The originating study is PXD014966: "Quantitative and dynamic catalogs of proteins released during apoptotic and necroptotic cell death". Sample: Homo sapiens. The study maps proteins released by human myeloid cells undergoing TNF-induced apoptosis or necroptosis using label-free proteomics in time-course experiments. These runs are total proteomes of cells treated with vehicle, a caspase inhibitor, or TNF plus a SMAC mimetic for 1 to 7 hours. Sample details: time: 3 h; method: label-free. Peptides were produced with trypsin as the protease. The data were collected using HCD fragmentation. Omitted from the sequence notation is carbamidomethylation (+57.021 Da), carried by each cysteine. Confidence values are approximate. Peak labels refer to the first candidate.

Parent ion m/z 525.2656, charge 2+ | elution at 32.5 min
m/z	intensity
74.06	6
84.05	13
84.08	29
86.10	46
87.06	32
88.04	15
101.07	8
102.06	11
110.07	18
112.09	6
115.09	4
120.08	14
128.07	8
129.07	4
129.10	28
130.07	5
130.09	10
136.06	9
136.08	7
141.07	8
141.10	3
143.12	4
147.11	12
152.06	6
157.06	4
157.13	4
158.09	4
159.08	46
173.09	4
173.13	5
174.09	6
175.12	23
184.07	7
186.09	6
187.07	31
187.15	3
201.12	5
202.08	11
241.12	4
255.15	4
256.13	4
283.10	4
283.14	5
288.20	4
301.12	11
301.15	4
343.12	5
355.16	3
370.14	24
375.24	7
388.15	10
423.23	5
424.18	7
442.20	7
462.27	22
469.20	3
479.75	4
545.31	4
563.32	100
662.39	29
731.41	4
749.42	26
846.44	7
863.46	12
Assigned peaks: {"y1 +R": 175.12, "y2 +L": 288.20, "y3 +S": 375.24, "y4 +S": 462.27, "y5 +T": 563.32, "y6 +V": 662.39, "y7 +S": 749.42, "y8 +N": 863.46, "b2 +DA": 187.07, "b3 +N": 301.12, "b4 +S": 388.15, "y1-NH3": 158.09, "y5-H2O": 545.31, "y7-H2O": 731.41, "y8-NH3": 846.44, "y8-H2O++": 423.23, "b3-H2O": 283.10, "b4-H2O": 370.14, "b5-H2O": 469.20, "a1": 88.04, "a2": 159.08, "int VT-CO": 173.13, "int NS-CO": 174.09, "int NS-H2O": 184.07, "int AN": 186.09, "int VT": 201.12, "int NS": 202.08, "int NSV-H2O": 283.14, "int NSV": 301.15, "Imm-T": 74.06, "Imm-L/I": 86.10, "Imm-N": 87.06, "Imm-R-NH3": 112.09}
Proposed peptide: DANSVTSSLR (prob. 99%)
Modifications: none
Explained intensity: 68%
Backbone bonds with an ion: 8 of 9
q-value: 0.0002
From protein: eIF5-mimic protein 1 (BZW2, Q9Y6E2)
Measured neutral mass: 1048.517 Da
Residues the ladder does not order: D1-A2